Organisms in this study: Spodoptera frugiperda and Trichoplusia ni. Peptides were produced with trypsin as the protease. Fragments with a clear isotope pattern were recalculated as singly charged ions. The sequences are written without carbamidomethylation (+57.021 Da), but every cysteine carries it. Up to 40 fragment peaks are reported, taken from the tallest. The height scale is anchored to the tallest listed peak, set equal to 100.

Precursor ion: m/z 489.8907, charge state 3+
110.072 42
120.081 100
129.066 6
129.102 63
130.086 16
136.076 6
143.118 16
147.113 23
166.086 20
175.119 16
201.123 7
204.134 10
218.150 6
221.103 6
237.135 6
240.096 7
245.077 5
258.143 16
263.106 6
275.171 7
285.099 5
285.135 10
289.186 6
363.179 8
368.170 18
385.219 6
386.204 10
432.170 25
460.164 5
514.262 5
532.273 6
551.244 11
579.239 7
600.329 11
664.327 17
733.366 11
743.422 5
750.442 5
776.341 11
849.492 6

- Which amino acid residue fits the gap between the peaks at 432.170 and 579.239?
  Difference 147.069, in line with phenylalanine (F) (residue mass 147.068).

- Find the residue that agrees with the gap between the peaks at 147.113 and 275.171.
  They sit 128.058 apart, and that matches glutamine (Q) (residue mass 128.059).

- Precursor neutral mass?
  Take the m/z, subtract 1.00728, multiply what remains by 3, and you get 1466.650 Da.

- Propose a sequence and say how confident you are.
  FM[Oxidation]HFLDEEQQK (prob. 99%)

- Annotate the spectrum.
  imm H (110.072), imm F (120.081), y1-H2O (129.102), y1-NH3 (130.086), y1 (147.113), int DE (245.077), y2-NH3 (258.143), y2 (275.171), int M[Oxidation]H (285.099), int HF (285.135), b3-CH4SO (368.170), y3-H2O (385.219), y3-NH3 (386.204), b3 (432.170), y4-H2O (514.262), y4 (532.273), a4 (551.244), b4 (579.239), y6 (776.341)